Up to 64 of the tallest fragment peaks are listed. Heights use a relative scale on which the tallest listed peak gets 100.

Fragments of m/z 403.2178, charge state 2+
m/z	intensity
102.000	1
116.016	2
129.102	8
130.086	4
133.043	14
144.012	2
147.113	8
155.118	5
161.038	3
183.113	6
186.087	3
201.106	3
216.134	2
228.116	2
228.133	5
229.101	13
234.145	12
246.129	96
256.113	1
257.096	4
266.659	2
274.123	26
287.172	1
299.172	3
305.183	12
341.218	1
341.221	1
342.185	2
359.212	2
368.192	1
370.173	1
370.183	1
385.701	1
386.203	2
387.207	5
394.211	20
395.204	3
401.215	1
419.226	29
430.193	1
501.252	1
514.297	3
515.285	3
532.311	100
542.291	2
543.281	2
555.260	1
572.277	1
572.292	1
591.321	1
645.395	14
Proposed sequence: C[+57.0215]LINASK
Estimated confidence: almost certain, 99%
Competing matches: -
Elemental formula: C33H60N10O11S | Monoisotopic mass: 804.4164 Da | Error: +5.8 ppm | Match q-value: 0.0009 | Order taken from the database: none
What each peak is:
mz,ion
147.113,y1
234.145,y2
305.183,y3
419.226,y4
532.311,y5
266.659,y5(2+)
645.395,y6
274.123,b2
387.207,b3
501.252,b4
572.292,b5
129.102,y1-18
130.086,y1-17
216.134,y2-18
287.172,y3-18
401.215,y4-18
514.297,y5-18
515.285,y5-17
256.113,b2-18
555.260,b5-17
133.043,a1
246.129,a2
359.212,a3
394.211,prec-18(2+)
186.087,int. NA
228.133,int. IN
299.172,int. INA
341.218,int. LIN
386.203,int. INAS

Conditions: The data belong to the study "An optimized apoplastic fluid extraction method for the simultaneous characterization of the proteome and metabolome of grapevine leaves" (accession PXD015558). This sample is of Vitis vinifera origin. Proteolytic enzyme: trypsin. The peptides were measured on TripleTOF 6600.